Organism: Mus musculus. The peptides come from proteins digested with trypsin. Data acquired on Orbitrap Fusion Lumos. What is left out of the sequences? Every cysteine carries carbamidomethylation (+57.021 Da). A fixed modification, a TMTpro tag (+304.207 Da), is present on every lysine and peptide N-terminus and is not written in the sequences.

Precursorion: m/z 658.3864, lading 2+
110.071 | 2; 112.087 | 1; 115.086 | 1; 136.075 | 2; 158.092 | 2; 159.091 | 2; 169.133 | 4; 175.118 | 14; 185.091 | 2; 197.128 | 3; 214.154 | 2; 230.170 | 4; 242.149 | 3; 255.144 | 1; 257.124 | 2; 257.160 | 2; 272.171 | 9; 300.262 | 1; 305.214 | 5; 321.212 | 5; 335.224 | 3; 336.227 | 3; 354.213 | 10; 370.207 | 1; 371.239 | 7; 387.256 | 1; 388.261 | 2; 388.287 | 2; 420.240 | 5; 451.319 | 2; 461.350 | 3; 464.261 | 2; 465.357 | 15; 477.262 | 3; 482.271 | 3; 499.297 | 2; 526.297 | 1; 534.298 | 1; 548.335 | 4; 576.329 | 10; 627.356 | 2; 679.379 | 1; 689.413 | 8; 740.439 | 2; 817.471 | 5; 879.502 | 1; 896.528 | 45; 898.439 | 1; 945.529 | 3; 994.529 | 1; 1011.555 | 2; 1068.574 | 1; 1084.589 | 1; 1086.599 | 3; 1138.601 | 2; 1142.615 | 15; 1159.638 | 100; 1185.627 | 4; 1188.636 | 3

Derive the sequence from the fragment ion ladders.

The precursor, m/z 658.3864 with charge state 2+, has neutral mass 1314.758 Da.

For the y series, read from the C-terminus and start from water plus a proton (19.018):
y1 175.118: +156.100 = R
y3 371.239: +196.121 = possibly P + V
y4 499.297: +128.058 = Q
y5 627.356: +128.059 = Q
y6 740.439: +113.083 = L/I
y ion 896.528: +156.089 = possibly R, or G + V
Beyond the last y ion, up to the whole peptide (MH+): 419.24 = D with the terminal +304.21

b series read N-terminus first; origin at a proton (1.007):
b1 420.240: +419.233 = D with the terminal +304.21
b2 477.262: +57.022 = G
b3 576.329: +99.067 = V
b4 689.413: +113.084 = L/I
b5 817.471: +128.058 = Q
b6 945.529: +128.058 = Q
What is left from the last b ion to MH+ less water: 352.23 = residues left unassigned

Together the steps give DGVLQQ[196.121 Da]R, with each open stretch written as its mass. Read L as L or I.

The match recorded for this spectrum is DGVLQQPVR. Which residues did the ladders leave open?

PV accounts for the 196.121 gap (calc. 196.121).
The whole peptide comes to 1314.758 Da, against 1314.758 measured.

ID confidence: 0.99
Identified fragments: immonium R-NH3 112.087; y1-NH3 158.092; y1 175.118; y2-NH3 257.160; tag ion 305.214; y3-NH3 354.213; internal LQQ 370.207; y3 371.239; b1 420.240; b2 477.262; y4-NH3 482.271; y4 499.297; a3 548.335; b3 576.329; y5 627.356; b4 689.413; y6 740.439; b5 817.471; y8-NH3 879.502; y8 896.528; b6 945.529